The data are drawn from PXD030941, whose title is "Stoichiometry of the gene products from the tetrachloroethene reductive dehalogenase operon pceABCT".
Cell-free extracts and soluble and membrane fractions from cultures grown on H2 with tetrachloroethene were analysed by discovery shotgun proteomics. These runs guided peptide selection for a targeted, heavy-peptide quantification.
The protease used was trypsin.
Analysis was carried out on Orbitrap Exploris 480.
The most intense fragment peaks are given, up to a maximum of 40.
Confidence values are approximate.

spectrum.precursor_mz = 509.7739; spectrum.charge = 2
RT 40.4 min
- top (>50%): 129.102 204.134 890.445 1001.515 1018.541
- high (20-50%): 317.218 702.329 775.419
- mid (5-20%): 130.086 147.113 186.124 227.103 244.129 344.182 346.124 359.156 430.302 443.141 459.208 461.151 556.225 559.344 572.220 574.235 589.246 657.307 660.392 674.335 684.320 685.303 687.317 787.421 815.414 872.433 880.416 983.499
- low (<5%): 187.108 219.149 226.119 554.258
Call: KDDTELLGK [confident]
Mods: none
Chemical formula: C43H75N11O17
Calculated monoisotopic mass: 1017.5342 Da
Bond coverage: 8 of 8
Observed mass: 1017.533 Da
Ions assigned: 890.445 = y8; 1018.541 = parent; 129.102 = y1-H2O; 204.134 = y2; 702.329 = b6; 775.419 = y7; 317.218 = y3; 147.113 = y1; 461.151 = DDTE internal; 660.392 = y6; 589.246 = b5; 430.302 = y4; 130.086 = y1-NH3; 815.414 = b7; 685.303 = b6-NH3; 186.124 = y2-H2O; 872.433 = b8; 572.220 = b5-NH3; 459.208 = DTEL internal; 674.335 = a6; 787.421 = a7; 346.124 = DTE internal; 344.182 = TEL internal; 244.129 = b2; 684.320 = b6-H2O; 559.344 = y5; 359.156 = b3; 227.103 = b2-NH3; 226.119 = b2-H2O; 187.108 = y2-NH3